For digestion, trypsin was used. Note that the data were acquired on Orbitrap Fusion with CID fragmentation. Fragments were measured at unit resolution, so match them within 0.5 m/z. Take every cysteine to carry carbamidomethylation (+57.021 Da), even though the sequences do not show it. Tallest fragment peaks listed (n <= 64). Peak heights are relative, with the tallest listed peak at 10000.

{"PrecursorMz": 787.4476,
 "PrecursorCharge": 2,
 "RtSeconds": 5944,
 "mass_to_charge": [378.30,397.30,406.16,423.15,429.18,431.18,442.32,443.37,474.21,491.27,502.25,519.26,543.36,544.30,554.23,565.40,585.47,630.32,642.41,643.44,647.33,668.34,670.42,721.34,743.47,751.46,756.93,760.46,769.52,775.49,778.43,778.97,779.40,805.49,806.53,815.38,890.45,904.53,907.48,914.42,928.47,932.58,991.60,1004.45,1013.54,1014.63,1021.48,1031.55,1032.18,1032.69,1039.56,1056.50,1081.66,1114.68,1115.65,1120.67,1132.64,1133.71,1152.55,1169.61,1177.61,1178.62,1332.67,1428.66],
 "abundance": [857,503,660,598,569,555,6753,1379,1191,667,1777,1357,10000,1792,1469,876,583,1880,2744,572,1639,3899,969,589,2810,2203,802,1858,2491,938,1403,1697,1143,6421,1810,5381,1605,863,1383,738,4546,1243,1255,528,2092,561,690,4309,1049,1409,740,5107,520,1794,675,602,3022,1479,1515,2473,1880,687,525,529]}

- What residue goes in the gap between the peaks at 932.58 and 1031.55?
  The gap amounts to 98.97; the matching residue is valine (V) at residue mass 99.07.

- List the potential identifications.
  GLLLGESVYVTPGIR
How sure: 99%

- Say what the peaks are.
  y5 543.36, y4 442.32, y7 805.49, b10 1031.55, b11 1132.64, y6 642.41, b8 769.52, b8-H2O 751.46, b10-H2O 1013.54, y11 1177.61, y7 iso1 806.53, b11-H2O 1114.68, y5 iso1 544.30, b11 iso1 1133.71, precursor-H2O++ 778.43, y4 iso1 443.37, y9 991.60, b9 932.58, b7 670.42, b6-H2O 565.40, y8 904.53, b9-H2O 914.42, y11 iso1 1178.62, y10 1120.67, y6 iso1 643.44, b10-H2O iso1 1014.63, b4 397.30

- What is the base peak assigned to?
  Peak m/z 543.36 -> y5: the last 5 residues (TPGIR), charge 1+.

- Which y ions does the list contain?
  y4, y5, y6, y7, y8, y9, y10 and y11.